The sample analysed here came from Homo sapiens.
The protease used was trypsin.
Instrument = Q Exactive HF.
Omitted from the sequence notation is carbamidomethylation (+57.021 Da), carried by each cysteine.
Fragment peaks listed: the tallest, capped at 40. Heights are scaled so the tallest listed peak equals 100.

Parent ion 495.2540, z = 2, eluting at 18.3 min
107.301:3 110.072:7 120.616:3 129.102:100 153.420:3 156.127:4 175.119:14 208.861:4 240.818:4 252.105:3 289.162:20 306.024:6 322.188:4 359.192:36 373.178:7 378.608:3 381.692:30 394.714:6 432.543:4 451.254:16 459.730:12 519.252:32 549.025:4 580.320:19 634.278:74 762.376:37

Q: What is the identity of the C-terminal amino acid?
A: Arginine, R.

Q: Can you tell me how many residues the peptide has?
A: Length: 9 residues.

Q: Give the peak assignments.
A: y1 = 175.12; y2 = 289.16; y6-17^2 = 373.18; y6^2 = 381.69; y8^2 = 459.73; y4 = 519.25; y5 = 634.28; y6 = 762.38

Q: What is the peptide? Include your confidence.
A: AGVKDTENR, almost certain, 99%